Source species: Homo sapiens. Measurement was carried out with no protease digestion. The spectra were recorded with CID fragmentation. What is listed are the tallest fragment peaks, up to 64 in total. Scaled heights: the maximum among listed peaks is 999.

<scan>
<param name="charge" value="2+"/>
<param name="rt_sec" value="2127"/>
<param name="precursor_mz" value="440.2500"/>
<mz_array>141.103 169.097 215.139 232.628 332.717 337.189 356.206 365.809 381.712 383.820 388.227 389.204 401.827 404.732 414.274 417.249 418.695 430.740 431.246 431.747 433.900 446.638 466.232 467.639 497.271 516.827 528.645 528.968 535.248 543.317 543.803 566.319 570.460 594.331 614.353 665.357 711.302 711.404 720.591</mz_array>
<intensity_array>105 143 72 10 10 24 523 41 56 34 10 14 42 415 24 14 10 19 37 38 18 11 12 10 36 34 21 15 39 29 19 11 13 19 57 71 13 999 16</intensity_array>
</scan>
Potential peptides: {"APPAEKAPV": "near certain, 99%"}
Modifications: none; Chemical formula: C40H66N10O12; Error: -0.8 ppm; From protein: Histone H1.2 (H1-2, P16403); Position in protein: 12-20; Precursor neutral mass: 878.485 Da; Residues the ladder does not order: none
Fragment matches:
mz,ion
141.103,a2
169.097,b2
215.139,y2
337.189,b4
356.206,y7^2+
381.712,b8^2+
404.732,y8^2+
414.274,y4
431.246,parent-18^2+
431.747,parent-18^2+ iso1
466.232,b5
497.271,PAEKA internal
543.317,y5
594.331,b6
614.353,y6
665.357,b7
711.404,y7